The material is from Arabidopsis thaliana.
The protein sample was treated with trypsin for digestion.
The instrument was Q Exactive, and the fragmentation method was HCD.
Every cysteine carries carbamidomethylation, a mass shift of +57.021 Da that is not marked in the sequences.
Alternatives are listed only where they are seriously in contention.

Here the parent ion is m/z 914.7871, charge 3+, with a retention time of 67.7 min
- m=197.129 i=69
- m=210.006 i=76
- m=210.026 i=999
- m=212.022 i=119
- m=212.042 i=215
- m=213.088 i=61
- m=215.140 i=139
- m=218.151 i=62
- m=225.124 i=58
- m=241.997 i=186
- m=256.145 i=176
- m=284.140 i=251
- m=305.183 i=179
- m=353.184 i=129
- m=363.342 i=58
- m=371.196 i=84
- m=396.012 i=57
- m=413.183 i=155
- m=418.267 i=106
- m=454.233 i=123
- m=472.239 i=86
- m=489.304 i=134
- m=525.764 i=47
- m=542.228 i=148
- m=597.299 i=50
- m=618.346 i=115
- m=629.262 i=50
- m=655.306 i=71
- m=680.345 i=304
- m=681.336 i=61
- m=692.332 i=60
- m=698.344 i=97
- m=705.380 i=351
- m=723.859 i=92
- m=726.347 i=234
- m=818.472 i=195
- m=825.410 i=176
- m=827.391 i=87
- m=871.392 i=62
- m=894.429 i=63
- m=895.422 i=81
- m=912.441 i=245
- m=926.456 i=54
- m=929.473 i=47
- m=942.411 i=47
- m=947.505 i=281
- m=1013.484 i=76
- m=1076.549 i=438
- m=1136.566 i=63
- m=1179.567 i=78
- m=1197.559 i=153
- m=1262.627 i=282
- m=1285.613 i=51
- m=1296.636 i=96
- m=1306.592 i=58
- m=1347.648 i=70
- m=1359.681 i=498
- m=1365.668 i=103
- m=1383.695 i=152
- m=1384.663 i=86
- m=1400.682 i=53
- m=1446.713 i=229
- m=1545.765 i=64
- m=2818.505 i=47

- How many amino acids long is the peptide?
  Length: 25 residues.

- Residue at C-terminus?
  Lysine (K)

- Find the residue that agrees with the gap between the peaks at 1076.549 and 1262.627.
  Here the gap is 186.078, a match for tryptophan (W) with its residue mass of 186.079.

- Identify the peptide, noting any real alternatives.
  ELQTPAKENGEVSPWEELSEALSAK [0.99]

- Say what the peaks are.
  215.14 a(2), 218.15 y(2), 225.12 b(2)-H2O, 256.15 int(PW-CO), 284.14 int(PW), 305.18 y(3), 353.18 b(3)-H2O, 371.20 b(3), 413.18 int(PWE), 418.27 y(4), 454.23 b(4)-H2O, 472.24 b(4), 489.30 y(5), 525.76 b(10)-H2O++, 542.23 int(PWEE), 597.30 int(PAKENG), 618.35 y(6), 655.31 int(PWEEL), 680.35 y(12)++, 705.38 y(7), 723.86 y(13)++, 818.47 y(8), 947.51 y(9), 1076.55 y(10), 1179.57 b(11)-H2O, 1262.63 y(11), 1296.64 b(12), 1359.68 y(12), 1365.67 b(13)-H2O, 1383.70 b(13), 1446.71 y(13), 1545.77 y(14)

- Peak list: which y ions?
  y2, y3, y4, y5, y6, y7, y8, y9, y10, y11, y12, y13 and y14.

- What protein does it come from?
  Coilin (COIL, Q8RWK8), residues 539 to 563.

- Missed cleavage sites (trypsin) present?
  The missed-cleavage count is 1, with no cut after K7.

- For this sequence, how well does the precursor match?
  Theoretical m/z 914.7871; mass error 0.0 ppm.